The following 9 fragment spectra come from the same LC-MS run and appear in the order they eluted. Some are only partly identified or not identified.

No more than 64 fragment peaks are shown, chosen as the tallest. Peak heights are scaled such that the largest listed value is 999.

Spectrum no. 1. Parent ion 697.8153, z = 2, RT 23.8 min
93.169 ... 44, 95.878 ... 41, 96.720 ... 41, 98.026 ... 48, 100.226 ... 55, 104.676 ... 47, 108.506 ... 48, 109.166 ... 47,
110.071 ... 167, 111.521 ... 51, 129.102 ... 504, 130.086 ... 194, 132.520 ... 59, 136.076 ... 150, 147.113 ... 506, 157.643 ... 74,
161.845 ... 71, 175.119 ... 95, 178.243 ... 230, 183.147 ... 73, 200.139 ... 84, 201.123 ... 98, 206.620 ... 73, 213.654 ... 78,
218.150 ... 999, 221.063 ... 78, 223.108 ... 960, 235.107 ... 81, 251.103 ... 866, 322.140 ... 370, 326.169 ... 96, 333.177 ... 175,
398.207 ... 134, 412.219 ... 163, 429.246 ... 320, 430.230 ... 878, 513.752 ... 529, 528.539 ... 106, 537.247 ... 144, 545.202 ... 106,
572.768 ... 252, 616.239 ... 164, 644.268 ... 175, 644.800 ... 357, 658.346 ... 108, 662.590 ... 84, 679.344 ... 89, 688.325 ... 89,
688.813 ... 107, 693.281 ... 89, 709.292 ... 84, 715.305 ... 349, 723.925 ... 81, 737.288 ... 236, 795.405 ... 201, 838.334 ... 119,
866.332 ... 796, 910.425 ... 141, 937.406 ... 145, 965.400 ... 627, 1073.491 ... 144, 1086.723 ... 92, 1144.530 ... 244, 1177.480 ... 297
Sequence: SYAYDHEVPN(deam)AK
Certainty: high
Share of listed intensity explained: 73%
Measured neutral mass: 1393.616 Da
Residues whose order the peaks leave open: S1-Y2
Fragment ions: Imm-H 110.071; y1-H2O 129.102; y1-NH3 130.086; Imm-Y 136.076; y1 147.113; y2-H2O 200.139; y2-NH3 201.123; y2 218.150; a2 223.108; internal-YA 235.107; b2 251.103; b3 322.140; internal-EVP 326.169; y3 333.177; y7^2 398.207; y4-H2O 412.219; y4 430.230; y9^2 537.247; internal-YDHE 545.202; y10^2 572.768; y6 658.346; precursor-H2O^2 688.813; a6 709.292; b6 737.288; y7 795.405; a7 838.334; b7 866.332; y8 910.425; a8 937.406; b8 965.400; y9 1073.491; y10 1144.530; b10 1177.480

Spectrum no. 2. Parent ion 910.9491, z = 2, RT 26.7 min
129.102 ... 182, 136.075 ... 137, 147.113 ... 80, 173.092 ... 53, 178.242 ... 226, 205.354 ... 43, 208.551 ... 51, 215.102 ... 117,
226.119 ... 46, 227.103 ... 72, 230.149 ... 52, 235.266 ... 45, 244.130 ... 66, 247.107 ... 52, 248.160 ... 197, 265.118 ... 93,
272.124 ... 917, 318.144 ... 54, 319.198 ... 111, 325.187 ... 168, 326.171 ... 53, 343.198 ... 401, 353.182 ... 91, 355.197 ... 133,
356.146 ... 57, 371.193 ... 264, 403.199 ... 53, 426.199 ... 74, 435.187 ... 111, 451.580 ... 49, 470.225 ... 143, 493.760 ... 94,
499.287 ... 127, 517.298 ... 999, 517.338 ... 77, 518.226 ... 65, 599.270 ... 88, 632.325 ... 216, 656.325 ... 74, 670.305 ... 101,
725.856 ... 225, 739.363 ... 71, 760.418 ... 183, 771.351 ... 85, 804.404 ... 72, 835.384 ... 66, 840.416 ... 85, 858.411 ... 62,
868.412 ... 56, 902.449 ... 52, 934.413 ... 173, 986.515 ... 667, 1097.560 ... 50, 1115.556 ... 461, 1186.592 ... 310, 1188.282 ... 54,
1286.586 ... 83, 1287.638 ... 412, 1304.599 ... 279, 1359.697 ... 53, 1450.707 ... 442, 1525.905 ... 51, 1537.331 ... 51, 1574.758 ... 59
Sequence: no reliable match
Measured neutral mass: 1819.884 Da

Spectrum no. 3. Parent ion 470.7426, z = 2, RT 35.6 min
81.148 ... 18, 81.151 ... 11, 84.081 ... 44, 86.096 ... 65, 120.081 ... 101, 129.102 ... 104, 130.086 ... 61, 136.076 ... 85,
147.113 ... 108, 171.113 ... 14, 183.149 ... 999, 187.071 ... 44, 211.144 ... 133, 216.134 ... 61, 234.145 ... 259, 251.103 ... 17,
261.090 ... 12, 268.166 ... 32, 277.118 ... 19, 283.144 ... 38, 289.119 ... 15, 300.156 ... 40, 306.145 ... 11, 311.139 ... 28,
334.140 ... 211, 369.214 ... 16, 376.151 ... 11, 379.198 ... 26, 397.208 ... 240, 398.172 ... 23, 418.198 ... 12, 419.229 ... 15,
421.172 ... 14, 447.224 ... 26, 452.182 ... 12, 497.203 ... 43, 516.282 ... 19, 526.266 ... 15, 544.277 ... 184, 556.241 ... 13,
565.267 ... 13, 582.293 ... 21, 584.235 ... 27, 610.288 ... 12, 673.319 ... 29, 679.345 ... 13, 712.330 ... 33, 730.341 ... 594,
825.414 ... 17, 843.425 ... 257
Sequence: PIGEFYSK
Certainty: high
Share of listed intensity explained: 95%
Protein match: Uridylate kinase (pyrH, A0A2D3LJI7)
Position in protein: 107-114
Species: Prevotella intermedia
Measured neutral mass: 939.471 Da
Residues whose order the peaks leave open: none
Fragment ions: Imm-K-NH3 84.081; Imm-L/I 86.096; Imm-F 120.081; y1-H2O 129.102; y1-NH3 130.086; Imm-Y 136.076; y1 147.113; internal-IG 171.113; a2 183.149; internal-GE 187.071; b2 211.144; y2-H2O 216.134; y2 234.145; internal-YS 251.103; b3 268.166; internal-EF 277.118; internal-FY-CO 283.144; internal-IGE 300.156; internal-FY 311.139; internal-GEF 334.140; a4 369.214; b4-H2O 379.198; b4 397.208; internal-FYS 398.172; internal-IGEF 447.224; internal-GEFY 497.203; a5 516.282; b5-H2O 526.266; b5 544.277; y5 673.319; y6-H2O 712.330; y6 730.341; y7-H2O 825.414; y7 843.425

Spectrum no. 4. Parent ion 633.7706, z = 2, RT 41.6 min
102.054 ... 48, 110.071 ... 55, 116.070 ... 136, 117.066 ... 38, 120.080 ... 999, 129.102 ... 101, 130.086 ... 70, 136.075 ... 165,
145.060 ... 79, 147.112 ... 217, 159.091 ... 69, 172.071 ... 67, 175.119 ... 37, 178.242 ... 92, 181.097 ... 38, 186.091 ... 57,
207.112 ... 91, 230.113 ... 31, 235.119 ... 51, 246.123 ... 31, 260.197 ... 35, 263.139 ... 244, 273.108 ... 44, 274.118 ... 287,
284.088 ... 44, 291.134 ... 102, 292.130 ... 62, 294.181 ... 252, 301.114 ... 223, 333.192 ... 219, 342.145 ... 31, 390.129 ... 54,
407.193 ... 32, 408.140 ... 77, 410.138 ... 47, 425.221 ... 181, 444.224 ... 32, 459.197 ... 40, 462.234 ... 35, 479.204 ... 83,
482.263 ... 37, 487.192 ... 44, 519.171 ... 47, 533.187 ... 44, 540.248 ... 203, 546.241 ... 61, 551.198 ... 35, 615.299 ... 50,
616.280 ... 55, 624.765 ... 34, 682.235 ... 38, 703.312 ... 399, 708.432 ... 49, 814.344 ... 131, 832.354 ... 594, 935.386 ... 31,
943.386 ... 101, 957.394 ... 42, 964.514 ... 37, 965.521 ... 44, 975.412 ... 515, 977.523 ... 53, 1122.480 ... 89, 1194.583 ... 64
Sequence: GSFE(me)EYDMFK
Certainty: fairly high
Share of listed intensity explained: 70%
Measured neutral mass: 1265.527 Da
Residues whose order the peaks leave open: G1-S2
Fragment ions: Imm-E 102.054; a2 117.066; Imm-F 120.080; y1-H2O 129.102; y1-NH3 130.086; Imm-Y 136.075; b2 145.060; y1 147.112; internal-FE(me)-CO 263.139; internal-E(me)E 273.108; b3-H2O 274.118; internal-FE(me) 291.134; b3 292.130; y2 294.181; internal-EYD-H2O 390.129; internal-EYD 408.140; internal-YDM 410.138; y3 425.221; y7-H2O^2 479.204; y4 540.248; internal-E(me)EYD 551.198; precursor-H2O^2 624.765; y5 703.312; y6-H2O 814.344; y6 832.354; y7-H2O 957.394; y7 975.412; y8 1122.480

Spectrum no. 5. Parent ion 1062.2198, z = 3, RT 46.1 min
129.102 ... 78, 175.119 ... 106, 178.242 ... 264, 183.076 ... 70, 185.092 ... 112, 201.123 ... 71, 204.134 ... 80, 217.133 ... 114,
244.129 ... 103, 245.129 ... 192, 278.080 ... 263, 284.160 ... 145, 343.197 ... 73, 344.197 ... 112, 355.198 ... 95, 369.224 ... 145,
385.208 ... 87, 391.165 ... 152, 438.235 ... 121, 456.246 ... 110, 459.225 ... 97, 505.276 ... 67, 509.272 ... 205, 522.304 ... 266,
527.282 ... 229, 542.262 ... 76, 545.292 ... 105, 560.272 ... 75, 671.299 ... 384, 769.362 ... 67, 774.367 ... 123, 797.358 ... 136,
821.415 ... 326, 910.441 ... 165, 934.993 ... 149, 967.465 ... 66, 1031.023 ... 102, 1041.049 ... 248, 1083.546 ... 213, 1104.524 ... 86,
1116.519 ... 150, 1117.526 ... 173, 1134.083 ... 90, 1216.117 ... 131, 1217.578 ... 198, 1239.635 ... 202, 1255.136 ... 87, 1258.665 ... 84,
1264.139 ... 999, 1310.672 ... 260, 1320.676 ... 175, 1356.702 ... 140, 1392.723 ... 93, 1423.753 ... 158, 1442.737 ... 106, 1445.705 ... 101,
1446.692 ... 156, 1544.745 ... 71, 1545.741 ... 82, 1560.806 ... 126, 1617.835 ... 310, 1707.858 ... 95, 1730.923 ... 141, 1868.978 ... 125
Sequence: TTVTAALPYAN(deam)GGVHIGHLAGVYVPSDIYAR
Certainty: fairly high
Share of listed intensity explained: 48%
Protein match: Methionine--tRNA ligase (metG, A0A2M8TIC0)
Position in protein: 9-39
Species: Prevotella intermedia
Measured neutral mass: 3183.638 Da
Residues whose order the peaks leave open: T1-A6, P8-Y9, A10-N11, G12-H15, G21-V22, Y23-V24, P25-D27, I28-A30
Fragment ions: y1 175.119; b2-H2O 185.092; internal-TV 201.123; internal-TAA 244.129; b3-H2O 284.160; internal-VTAA 343.197; b4-H2O 385.208; b5-H2O 456.246; y4-NH3 505.276; y4 522.304; b6-H2O 527.282; b6 545.292; y7 821.415; y20^2 1041.049; y9 1083.546; y22^2 1134.083; y11 1239.635; y24-H2O^2 1255.136; y24^2 1264.139; y12 1310.672; y25^2 1320.676; y13 1423.753; y14 1560.806; y15 1617.835; y16 1730.923

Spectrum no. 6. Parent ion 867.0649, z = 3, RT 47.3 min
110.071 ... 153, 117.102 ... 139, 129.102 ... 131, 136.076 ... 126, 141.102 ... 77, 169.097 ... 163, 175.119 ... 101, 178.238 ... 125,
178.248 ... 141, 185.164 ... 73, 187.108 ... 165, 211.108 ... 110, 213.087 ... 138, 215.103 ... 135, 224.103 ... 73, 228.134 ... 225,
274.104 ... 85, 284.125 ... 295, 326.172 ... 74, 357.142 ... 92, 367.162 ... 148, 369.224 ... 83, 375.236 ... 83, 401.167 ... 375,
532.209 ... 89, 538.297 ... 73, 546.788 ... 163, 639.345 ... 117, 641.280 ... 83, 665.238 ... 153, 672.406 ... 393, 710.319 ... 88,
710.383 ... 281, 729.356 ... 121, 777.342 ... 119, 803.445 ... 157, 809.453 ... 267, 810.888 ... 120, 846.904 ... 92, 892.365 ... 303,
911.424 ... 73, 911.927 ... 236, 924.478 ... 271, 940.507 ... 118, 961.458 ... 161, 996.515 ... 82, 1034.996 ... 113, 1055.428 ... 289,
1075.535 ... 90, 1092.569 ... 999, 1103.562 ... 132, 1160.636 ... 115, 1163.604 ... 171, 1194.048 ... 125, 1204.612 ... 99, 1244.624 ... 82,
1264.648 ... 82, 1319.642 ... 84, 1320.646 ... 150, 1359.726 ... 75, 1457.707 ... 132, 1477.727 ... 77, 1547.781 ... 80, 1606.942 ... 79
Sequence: (+26)-TSADMFVMAYHDTYHMPVSITR
Certainty: fairly high
Share of listed intensity explained: 23%
Measured neutral mass: 2598.173 Da
Residues whose order the peaks leave open: T1-S2, A3-D4, F6-V7, M8-H11, P17-T21
Fragment ions: Imm-H 110.071; Imm-Y 136.076; y1 175.119; a2 187.108; b2 215.103; internal-SAD 274.104; b4 401.167; b5 532.209; y6 672.406; y7 803.445; y15^2 911.424; y8 940.507; y9 1103.562; y10 1204.612; y11 1319.642

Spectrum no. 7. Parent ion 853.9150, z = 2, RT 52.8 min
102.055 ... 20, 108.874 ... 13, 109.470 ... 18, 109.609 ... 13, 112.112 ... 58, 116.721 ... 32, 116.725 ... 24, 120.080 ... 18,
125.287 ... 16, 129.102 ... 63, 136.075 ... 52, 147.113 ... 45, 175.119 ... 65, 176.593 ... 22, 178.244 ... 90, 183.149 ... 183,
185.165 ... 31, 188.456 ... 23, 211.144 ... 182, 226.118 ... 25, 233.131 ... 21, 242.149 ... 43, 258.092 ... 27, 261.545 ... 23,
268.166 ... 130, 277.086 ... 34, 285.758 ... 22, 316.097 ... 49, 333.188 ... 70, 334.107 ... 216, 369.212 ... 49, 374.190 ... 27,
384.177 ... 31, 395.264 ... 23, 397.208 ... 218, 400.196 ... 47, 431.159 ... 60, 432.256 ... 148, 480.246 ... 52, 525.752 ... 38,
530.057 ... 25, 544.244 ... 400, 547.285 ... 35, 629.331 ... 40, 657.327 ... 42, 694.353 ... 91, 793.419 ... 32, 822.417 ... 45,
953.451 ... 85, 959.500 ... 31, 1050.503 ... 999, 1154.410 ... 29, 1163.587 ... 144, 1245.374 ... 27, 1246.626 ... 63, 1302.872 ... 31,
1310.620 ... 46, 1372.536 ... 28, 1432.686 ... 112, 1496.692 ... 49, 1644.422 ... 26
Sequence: (+26)-IAGEM(ox)LPC(cam)VFDVSAR
Certainty: fairly high
Share of listed intensity explained: 79%
Measured neutral mass: 1705.815 Da
Residues whose order the peaks leave open: I1-A2, S13-A14
Fragment ions: Imm-E 102.055; a1 112.112; Imm-F 120.080; y1 175.119; a2 183.149; b2 211.144; internal-PC(cam) 258.092; b3 268.166; internal-EM(ox) 277.086; internal-GEM(ox)-H2O 316.097; y3 333.188; internal-GEM(ox) 334.107; a4 369.212; b4 397.208; y4 432.256; b5-CH4SO 480.246; y9^2 525.752; b5 544.244; y5 547.285; a6 629.331; b6 657.327; y6 694.353; y7 793.419; y8 953.451; y9 1050.503; y10 1163.587; y11-CH4SO 1246.626; y11 1310.620; y13-CH4SO 1432.686; y13 1496.692

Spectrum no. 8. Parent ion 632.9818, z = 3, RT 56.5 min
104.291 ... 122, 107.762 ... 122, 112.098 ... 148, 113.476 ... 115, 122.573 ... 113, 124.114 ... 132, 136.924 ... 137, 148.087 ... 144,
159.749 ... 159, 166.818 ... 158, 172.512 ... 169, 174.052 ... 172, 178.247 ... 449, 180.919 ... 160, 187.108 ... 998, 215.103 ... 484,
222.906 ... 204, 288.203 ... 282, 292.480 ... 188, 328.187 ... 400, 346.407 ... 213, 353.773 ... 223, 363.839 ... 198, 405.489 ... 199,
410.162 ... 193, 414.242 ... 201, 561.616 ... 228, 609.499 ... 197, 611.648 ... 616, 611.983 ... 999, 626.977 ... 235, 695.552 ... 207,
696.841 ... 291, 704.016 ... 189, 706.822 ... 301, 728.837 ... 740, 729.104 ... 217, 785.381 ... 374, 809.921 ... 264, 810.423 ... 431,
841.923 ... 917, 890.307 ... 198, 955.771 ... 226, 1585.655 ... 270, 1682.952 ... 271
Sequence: DVLLPVVISETEM(ox)EIR, carrying a calcium ion in place of two protons (+37.947 Da) at an undetermined site
Certainty: low
Measured neutral mass: 1895.924 Da
Fragment ions: a2 187.108; b2 215.103; y2 288.203; b3 328.187; y14^3 561.616; precursor-CH4SO^3 611.648; precursor-CH4SO^3 M+1 611.983; precursor-H2O^3 626.977; y12-CH4SO^2 696.841; y12^2 728.837; y13^2 785.381; y14-CH4SO^2 809.921; y14-CH4SO^2 M+1 810.423; y14^2 841.923

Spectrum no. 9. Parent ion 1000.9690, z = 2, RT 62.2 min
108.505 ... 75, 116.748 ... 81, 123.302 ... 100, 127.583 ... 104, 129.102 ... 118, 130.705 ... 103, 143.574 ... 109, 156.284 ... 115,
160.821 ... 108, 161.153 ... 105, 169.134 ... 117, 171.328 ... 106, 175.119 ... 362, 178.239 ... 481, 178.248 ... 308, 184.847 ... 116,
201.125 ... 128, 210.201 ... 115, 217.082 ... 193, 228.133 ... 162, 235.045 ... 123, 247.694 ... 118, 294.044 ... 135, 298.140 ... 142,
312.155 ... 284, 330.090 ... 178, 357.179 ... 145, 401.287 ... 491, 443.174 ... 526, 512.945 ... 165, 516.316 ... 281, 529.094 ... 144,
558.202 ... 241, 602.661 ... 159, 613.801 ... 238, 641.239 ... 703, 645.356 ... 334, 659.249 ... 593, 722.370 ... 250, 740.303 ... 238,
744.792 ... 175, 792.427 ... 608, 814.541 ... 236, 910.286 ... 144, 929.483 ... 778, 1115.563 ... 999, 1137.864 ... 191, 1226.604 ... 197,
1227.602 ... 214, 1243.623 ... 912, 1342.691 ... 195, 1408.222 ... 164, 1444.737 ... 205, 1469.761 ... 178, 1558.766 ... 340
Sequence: C(pyrocam)WIDTVQWHFEDLIR
Certainty: medium
Measured neutral mass: 1999.923 Da
Fragment ions: y1 175.119; internal-TV 201.125; internal-DT 217.082; internal-VQ 228.133; b2 330.090; y3 401.287; b3 443.174; y4 516.316; b4 558.202; y9-NH3^2 613.801; b5-H2O 641.239; y5 645.356; b5 659.249; y11^2 722.370; b6-H2O 740.303; y6 792.427; y7 929.483; y8 1115.563; y9-NH3 1226.604; y9-NH3 M+1 1227.602; y9 1243.623; y10 1342.691; y12 1558.766

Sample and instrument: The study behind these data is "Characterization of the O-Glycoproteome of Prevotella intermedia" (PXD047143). Organism(s): Prevotella intermedia ATCC 25611 = DSM 20706. Experimental condition: strain: ATCC 25611. Protease for the digest: trypsin. Mass spectrometer Orbitrap Fusion Lumos, fragmentation HCD.